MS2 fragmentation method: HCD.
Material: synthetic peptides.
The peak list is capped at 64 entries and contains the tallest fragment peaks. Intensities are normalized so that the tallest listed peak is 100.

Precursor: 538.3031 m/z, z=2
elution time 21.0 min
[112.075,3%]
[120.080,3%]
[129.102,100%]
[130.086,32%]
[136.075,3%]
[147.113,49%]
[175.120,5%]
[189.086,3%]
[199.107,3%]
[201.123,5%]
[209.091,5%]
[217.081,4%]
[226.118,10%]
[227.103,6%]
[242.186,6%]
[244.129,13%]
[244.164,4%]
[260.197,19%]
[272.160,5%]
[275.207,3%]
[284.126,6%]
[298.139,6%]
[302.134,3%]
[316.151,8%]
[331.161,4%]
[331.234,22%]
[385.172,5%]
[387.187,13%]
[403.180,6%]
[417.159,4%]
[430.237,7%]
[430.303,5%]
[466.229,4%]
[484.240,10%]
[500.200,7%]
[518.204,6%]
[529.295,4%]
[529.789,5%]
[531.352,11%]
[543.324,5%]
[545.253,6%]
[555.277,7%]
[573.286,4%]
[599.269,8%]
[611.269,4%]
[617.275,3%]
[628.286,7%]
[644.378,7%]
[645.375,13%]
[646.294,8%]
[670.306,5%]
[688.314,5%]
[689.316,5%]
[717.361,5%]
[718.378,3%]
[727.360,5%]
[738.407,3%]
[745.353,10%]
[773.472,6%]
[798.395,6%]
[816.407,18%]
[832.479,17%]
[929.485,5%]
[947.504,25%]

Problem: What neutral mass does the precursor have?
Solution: Take the m/z, subtract 1.00728, multiply what remains by 2, and you get 1074.592 Da.

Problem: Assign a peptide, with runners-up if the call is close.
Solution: KDSVDTVAIK
Confidence: 0.99

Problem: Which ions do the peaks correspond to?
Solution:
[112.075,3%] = ?
[120.080,3%] = ?
[129.102,100%] = y1-H2O
[130.086,32%] = y1-NH3
[136.075,3%] = ?
[147.113,49%] = y1
[175.120,5%] = ?
[189.086,3%] = internal DT-CO
[199.107,3%] = ?
[201.123,5%] = internal TV
[209.091,5%] = ?
[217.081,4%] = internal DT
[226.118,10%] = b2-H2O
[227.103,6%] = b2-NH3
[242.186,6%] = y2-H2O
[244.129,13%] = b2
[244.164,4%] = ?
[260.197,19%] = y2
[272.160,5%] = internal TVA
[275.207,3%] = ?
[284.126,6%] = internal DSV-H2O
[298.139,6%] = internal VDT-H2O
[302.134,3%] = internal DSV
[316.151,8%] = internal VDT
[331.161,4%] = b3
[331.234,22%] = y3
[385.172,5%] = ?
[387.187,13%] = internal DTVA
[403.180,6%] = internal SVDT
[417.159,4%] = internal DSVD
[430.237,7%] = ?
[430.303,5%] = y4
[466.229,4%] = ?
[484.240,10%] = ?
[500.200,7%] = ?
[518.204,6%] = ?
[529.295,4%] = p-H2O^2
[529.789,5%] = p-NH3^2
[531.352,11%] = y5
[543.324,5%] = ?
[545.253,6%] = b5
[555.277,7%] = ?
[573.286,4%] = ?
[599.269,8%] = ?
[611.269,4%] = ?
[617.275,3%] = ?
[628.286,7%] = b6-H2O
[644.378,7%] = ?
[645.375,13%] = ?
[646.294,8%] = b6
[670.306,5%] = ?
[688.314,5%] = ?
[689.316,5%] = ?
[717.361,5%] = ?
[718.378,3%] = ?
[727.360,5%] = b7-H2O
[738.407,3%] = ?
[745.353,10%] = ?
[773.472,6%] = ?
[798.395,6%] = b8-H2O
[816.407,18%] = b8
[832.479,17%] = y8
[929.485,5%] = b9
[947.504,25%] = y9

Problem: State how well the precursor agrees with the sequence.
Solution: Computed m/z 538.3033, giving -0.4 ppm error.

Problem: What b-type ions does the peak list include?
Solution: b2, b3, b5, b6, b8 and b9.

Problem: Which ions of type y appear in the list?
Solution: y1, y2, y3, y4, y5, y8 and y9.

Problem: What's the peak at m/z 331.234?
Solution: The ion observed at m/z 331.234 is y3. It represents the last 3 residues (AIK), charge 1+.